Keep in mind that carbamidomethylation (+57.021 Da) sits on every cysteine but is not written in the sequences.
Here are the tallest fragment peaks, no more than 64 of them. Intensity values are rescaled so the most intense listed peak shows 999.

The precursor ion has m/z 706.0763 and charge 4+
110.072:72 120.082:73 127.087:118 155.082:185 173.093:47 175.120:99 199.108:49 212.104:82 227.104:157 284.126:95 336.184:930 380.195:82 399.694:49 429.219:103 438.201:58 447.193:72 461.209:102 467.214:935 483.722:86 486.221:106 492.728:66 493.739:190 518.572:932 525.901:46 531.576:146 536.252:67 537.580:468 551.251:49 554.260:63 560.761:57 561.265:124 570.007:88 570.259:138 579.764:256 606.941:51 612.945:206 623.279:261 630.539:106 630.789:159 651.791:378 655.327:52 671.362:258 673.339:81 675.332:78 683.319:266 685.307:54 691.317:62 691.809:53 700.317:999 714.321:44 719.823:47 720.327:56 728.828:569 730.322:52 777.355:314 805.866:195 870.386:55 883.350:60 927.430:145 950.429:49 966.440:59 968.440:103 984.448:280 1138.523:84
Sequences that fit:
#1 QRLEHSSFPEGPGPGSGDEAN(deam)GPRGER	strong
Mods: deamidation on N21
Formula: C116H177N39O44
Matched intensity: 76%
Bonds covered: 14 of 26
Source protein: Spectrin beta chain, non-erythrocytic 2 (SPTBN2, O15020)
Residues: 2156-2182
Observed mass: 2820.276 Da
Peak identities: H immonium (110.07), F immonium (120.08), internal-GP-CO (127.09), internal-GP (155.08), y1 (175.12), internal-PE-CO (199.11), internal-GPG (212.10), internal-PE (227.10), internal-PEG (284.13), y6++ (336.18), internal-LEH (380.20), y8++ (429.22), internal-PEGPG (438.20), internal-SFPE (461.21), y14+++ (467.21), y15+++ (486.22), y9++ (493.74), y16+++ (518.57), y17+++ (537.58), y10++ (551.25), y11++ (579.76), y19+++ (612.95), y12++ (623.28), y13++ (651.79), y6 (671.36), y14-H2O++ (691.32), y14-NH3++ (691.81), y14++ (700.32), y15-H2O++ (719.82), y15-H2O++ iso1 (720.33), y15++ (728.83), y16++ (777.36), y17++ (805.87), y18++ (870.39)

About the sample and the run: Sampled organism(s): Homo sapiens. Conditions of this sample: method: Q Exactive, LC-MS/MS. The peptide ions were fragmented by HCD.